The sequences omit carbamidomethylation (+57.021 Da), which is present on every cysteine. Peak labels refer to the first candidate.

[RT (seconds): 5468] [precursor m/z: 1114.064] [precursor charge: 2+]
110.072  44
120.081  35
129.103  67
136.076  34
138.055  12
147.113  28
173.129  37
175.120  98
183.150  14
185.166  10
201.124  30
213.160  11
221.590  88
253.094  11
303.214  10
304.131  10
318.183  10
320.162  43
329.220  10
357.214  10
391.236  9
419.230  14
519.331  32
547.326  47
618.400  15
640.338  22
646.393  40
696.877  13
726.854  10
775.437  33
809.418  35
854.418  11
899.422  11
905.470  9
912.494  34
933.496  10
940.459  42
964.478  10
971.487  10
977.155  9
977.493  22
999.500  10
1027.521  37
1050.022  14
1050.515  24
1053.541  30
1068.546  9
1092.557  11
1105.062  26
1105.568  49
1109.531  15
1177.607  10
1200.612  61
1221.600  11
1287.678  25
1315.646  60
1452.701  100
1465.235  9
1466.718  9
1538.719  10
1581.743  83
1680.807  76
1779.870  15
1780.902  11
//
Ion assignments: y1 175.120, y7 809.418, y8 940.459, y9 1053.541, y10 1200.612, y11 1315.646, y12 1452.701, y12²⁺ 726.854, y13 1581.743, y14 1680.807, y15 1779.870, y17²⁺ 999.500, y18²⁺ 1050.022, b5 547.326, b6 646.393, b7 775.437, b8 912.494, b9 1027.521, b11 1287.678, a5 519.331, a6 618.400, parent-H2O²⁺ 1105.062, HD internal 253.094, MAT internal 304.131, AFV internal 318.183, TAF internal 320.162, TAFV internal 419.230, H immonium 110.072, F immonium 120.081, Y immonium 136.076, y18²⁺ M+1 1050.515, parent-H2O²⁺ M+1 1105.568
Potential peptides:
#1 KTAFVVEHDFIMATYLADR, very strong, 99%
Elemental formula: C102H155N25O29S
Theoretical neutral mass: 2226.1143 Da
Explained intensity: 68%
Bonds covered: 12 of 18

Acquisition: The sample was sourced from Homo sapiens. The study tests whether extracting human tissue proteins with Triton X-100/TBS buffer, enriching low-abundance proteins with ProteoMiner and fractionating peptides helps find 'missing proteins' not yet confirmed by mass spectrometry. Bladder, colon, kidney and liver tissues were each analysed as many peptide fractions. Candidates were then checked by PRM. Experimental condition: material: bladder tissue; method: LC-MS/MS, Q Exactive HF. Proteolytic enzyme: trypsin. Fragmentation method: HCD.